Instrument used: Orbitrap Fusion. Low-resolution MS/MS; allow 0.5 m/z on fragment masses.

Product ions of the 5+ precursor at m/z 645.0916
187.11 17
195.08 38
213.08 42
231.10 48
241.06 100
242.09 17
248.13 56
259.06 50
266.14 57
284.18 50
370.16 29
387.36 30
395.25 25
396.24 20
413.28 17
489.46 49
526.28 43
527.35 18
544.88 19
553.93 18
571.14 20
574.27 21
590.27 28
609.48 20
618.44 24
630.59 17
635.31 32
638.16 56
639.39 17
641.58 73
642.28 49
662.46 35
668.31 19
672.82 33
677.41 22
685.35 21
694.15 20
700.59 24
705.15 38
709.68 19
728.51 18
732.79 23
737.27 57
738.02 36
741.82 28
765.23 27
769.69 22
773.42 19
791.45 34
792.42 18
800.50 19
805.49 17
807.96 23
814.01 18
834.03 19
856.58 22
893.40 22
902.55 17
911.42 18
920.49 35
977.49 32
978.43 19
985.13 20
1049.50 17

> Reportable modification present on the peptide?
The answer is yes: a heavy SILAC label on K6, a heavy SILAC label on K10, a heavy SILAC label on K12, a heavy SILAC label on K22 and a heavy SILAC label on K26.

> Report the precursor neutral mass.
Result 3220.422 Da; calc: (m/z − 1.00728) × 5.

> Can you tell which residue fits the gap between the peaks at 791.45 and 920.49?
The residue matching the gap of 129.04 is glutamate (E), residue mass 129.04.

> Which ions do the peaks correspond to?
284.18 = y2 +EK(+8) | 413.28 = y3 +E | 526.28 = y4 +L | 662.46 = y5 +K(+8) | 791.45 = y6 +E | 920.49 = y7 +E | 977.49 = y8 +G | 489.46 = y8(2+) | 553.93 = y9(2+) +E | 618.44 = y10(2+) +E | 259.06 = b2 +EE | 911.42 = b7 | 395.25 = y3-18 | 773.42 = y6-18 | 241.06 = b2-18 | 370.16 = b3-18 | 893.40 = b7-18 | 985.13 = b16-18(2+) | 1049.50 = b17-18(2+) | 231.10 = a2 | 902.55 = y22(3+) or y7-18 | 641.58 = precursor-18(5+) | 527.35 = y4 M+1 | 792.42 = y6 M+1 | 978.43 = y8 M+1

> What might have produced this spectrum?
* EEEEEK(+8)EEEK(+8)DK(+8)GDEEEEGEEK(+8)LEEK(+8)	99%